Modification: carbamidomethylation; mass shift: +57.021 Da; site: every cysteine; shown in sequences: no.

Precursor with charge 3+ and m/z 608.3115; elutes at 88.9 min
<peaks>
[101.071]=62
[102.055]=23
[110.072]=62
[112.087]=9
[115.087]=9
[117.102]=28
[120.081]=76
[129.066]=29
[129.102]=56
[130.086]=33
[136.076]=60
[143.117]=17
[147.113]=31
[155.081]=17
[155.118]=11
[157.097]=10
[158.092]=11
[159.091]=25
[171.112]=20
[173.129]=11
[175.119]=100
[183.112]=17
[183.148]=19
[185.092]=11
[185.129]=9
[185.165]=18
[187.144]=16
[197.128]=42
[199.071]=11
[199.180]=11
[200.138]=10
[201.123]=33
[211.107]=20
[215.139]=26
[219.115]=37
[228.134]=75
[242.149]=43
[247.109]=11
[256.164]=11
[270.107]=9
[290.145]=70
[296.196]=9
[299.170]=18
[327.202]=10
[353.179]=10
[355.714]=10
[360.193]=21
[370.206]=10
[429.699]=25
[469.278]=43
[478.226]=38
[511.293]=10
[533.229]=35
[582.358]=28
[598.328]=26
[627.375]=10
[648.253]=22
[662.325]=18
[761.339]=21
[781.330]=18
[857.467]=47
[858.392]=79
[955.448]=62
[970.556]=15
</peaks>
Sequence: VQVAALQASPPLDQDDR 99%
Modified residues: none; Theoretical neutral mass: 1821.9221 Da; Cleavages seen: 11 of 16; Stretches of unproven order: V1-Q2, Q7-S9, Q14-D15
Ions assigned:
175.119  y1
290.145  y2
533.229  y4
648.253  y5
761.339  y6
858.392  y7
429.699  y7²⁺
955.448  y8
478.226  y8²⁺
228.134  b2
327.202  b3
469.278  b5
582.358  b6
158.092  y1-NH3
211.107  b2-NH3
200.138  a2
242.149  int(VAA)
256.164  int(AAL)
299.170  int(QVA)
353.179  int(ASPP)
370.206  int(QVAA)
101.071  Imm-Q
112.087  Imm-R-NH3

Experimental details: Source species: Homo sapiens. Conditions of this sample: strain: HUVEC (primary human umbilical vein endothelial cells); material: endothelial cells; treatment: interleukin 1-beta; extract: nuclear protein fraction; method: label-free DDA, Q Exactive. Proteins were proteolysed with trypsin. Tandem mass spectra were obtained by HCD.